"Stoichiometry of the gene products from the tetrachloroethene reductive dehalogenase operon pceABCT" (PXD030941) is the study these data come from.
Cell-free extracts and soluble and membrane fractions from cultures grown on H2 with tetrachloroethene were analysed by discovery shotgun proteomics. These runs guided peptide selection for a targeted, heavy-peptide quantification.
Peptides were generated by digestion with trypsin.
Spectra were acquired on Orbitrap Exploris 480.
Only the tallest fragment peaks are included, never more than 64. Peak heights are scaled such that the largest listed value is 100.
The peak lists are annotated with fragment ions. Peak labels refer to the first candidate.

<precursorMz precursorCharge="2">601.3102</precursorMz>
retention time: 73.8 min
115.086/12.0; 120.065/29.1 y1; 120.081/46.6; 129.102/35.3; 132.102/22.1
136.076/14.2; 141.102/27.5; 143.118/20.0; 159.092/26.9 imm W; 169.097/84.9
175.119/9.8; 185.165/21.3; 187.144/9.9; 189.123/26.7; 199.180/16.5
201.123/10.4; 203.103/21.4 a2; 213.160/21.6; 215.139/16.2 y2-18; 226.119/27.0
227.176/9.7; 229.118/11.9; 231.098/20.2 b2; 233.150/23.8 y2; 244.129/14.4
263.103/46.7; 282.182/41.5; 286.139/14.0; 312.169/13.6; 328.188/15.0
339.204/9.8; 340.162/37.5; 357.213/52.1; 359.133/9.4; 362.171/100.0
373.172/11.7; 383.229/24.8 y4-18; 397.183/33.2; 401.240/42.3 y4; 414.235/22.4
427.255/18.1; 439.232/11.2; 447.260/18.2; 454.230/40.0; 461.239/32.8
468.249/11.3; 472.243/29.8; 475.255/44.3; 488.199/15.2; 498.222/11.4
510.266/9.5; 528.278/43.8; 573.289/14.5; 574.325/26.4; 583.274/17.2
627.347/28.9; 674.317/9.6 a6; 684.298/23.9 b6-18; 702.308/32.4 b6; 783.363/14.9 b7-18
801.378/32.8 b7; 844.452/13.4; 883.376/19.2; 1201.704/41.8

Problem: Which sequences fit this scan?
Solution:
#1 TEWDGLVPALT 99%

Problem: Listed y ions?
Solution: y1, y2 and y4.

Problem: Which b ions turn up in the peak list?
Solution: b2, b6 and b7.